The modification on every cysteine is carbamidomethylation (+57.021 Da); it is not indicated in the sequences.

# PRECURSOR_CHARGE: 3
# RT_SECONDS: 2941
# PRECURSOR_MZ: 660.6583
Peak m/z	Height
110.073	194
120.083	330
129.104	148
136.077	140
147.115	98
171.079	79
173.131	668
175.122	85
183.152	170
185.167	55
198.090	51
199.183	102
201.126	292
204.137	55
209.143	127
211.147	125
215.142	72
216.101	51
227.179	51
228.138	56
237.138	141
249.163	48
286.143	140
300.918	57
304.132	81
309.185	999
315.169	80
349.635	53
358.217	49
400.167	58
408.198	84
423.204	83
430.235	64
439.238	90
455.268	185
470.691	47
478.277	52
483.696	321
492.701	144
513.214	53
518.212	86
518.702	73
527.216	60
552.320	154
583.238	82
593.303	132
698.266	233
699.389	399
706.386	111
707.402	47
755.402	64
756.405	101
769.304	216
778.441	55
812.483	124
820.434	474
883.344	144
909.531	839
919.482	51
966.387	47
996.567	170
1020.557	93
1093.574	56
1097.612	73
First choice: HVDACDANTSPIFLTYR (prob. 99%)
Modifications: only the fixed ones
Molecular formula: C86H130N24O28S
Calculated monoisotopic mass: 1978.9207 Da
Mass error: +16.3 ppm
Bonds covered: 13 of 16
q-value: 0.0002
Residues the ladder does not order: H1-V2, D3-A4, T15-Y16
Identified fragments:
* 110.07 = imm(H)
* 120.08 = imm(F)
* 136.08 = imm(Y)
* 175.12 = y1
* 183.15 = internal-PI-CO
* 198.09 = internal-NT-H2O
* 209.14 = a2
* 211.15 = internal-PI
* 215.14 = internal-LT
* 216.10 = internal-NT
* 237.14 = b2
* 286.14 = internal-VDA
* 349.64 = b6++
* 358.22 = internal-PIF
* 423.20 = b4
* 439.24 = y3
* 455.27 = y7++
* 483.70 = b9-H2O++
* 492.70 = b9++
* 527.22 = b10-H2O++
* 552.32 = y4
* 583.24 = b5
* 698.27 = b6
* 699.39 = y5
* 769.30 = b7
* 812.48 = y6
* 883.34 = b8
* 909.53 = y7
* 966.39 = b9-H2O
* 996.57 = y8
* 1097.61 = y9

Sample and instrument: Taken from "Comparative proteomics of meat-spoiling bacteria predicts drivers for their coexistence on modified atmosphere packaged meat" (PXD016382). Recorded for this sample: material: bacterial cells; medium: meat simulation medium; time: exponential growth phase. Protease for the digest: trypsin. Instrument: Q Exactive HF-X (fragmentation by HCD).